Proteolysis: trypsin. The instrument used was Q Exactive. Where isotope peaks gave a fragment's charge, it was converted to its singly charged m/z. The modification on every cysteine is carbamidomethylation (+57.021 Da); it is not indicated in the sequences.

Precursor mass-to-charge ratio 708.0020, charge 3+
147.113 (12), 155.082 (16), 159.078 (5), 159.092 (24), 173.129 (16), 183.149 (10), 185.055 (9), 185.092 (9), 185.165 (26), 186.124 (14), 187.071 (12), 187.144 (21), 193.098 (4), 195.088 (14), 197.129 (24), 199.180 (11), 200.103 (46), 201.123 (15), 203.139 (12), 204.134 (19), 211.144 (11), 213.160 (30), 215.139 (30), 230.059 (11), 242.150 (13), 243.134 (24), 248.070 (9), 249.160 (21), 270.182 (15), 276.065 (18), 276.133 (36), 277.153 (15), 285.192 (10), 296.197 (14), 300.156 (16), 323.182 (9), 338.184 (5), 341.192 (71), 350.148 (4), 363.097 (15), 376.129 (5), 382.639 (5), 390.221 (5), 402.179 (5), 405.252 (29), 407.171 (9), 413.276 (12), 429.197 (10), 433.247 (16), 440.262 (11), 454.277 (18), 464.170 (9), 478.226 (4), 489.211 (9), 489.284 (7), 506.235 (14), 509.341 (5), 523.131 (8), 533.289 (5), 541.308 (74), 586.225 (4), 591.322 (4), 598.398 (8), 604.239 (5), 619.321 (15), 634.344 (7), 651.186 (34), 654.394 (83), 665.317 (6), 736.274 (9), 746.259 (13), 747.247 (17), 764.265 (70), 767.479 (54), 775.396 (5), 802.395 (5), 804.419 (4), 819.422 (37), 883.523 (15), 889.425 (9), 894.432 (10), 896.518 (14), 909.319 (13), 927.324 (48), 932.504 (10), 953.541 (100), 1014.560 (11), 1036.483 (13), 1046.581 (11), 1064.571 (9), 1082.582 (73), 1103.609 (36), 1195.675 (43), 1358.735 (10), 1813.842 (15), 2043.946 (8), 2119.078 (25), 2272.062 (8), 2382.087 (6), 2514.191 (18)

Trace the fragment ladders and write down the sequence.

Neutral precursor mass: 2120.984 Da, from m/z 708.0020 at charge 3+.

y-ion series, C-terminus onward, starting at 19.018 (water plus a proton):
y1 147.113: +128.095 = K
y2 204.134: +57.021 = G
y3 341.192: +137.058 = H
y4 454.277: +113.085 = L/I
y5 541.308: +87.031 = S
y6 654.394: +113.086 = L/I
y7 767.479: +113.085 = L/I
y8 896.518: +129.039 = E
y9 953.541: +57.023 = G
y10 1082.582: +129.041 = E
y11 1195.675: +113.093 = L/I
y12 1358.735: +163.060 = Y
Remainder from the last y ion to MH+: 763.26 = a gap, left open

b ladder (N-terminus first), start = proton (1.007):
b2 276.065: +275.058 = possibly C(+57.02) + D
b3 363.097: +87.032 = S
b4 523.131: +160.034 = C(+57.02)
b5 651.186: +128.055 = Q
b6 764.265: +113.079 = L/I
b7 927.324: +163.059 = Y

Putting the steps together: <gap 275.058>SCQLYLEGELLSLHGK. This is not a full sequence. Leu and Ile weigh the same, so both are written L.

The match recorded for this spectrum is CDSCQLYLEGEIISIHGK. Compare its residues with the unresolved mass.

275.058 = C(cam)D (calculated 275.058)
Whole peptide: calculated 2120.987 Da, measured 2120.984.

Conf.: very high
Ions assigned:
| m/z | ion |
|---|---|
| 147.113 | y1 |
| 204.134 | y2 |
| 341.192 | y3 |
| 454.277 | y4 |
| 541.308 | y5 |
| 654.394 | y6 |
| 767.479 | y7 |
| 896.518 | y8 |
| 953.541 | y9 |
| 1082.582 | y10 |
| 1195.675 | y11 |
| 1358.735 | y12 |
| 276.065 | b2 |
| 363.097 | b3 |
| 523.131 | b4 |
| 651.186 | b5 |
| 764.265 | b6 |
| 927.324 | b7 |
| 186.124 | y2-18 |
| 323.182 | y3-18 |
| 1064.571 | y10-18 |
| 533.289 | y10-17^2+ |
| 746.259 | b6-18 |
| 747.247 | b6-17 |
| 909.319 | b7-18 |
| 248.070 | a2 |
| 736.274 | a6 |
| 159.078 | int EG-28 |
| 173.129 | int IS-28 |
| 187.071 | int EG |
| 195.088 | int HG |
| 201.123 | int IS |
| 215.139 | int LE-28 |
| 242.150 | int QL |
| 243.134 | int LE |
| 249.160 | int LY-28 |
| 277.153 | int LY |
| 300.156 | int LEG |
| 338.184 | int SIH |
| 376.129 | int SCQ |
| 402.179 | int CQL |
| 429.197 | int LEGE |
| 489.211 | int SCQL |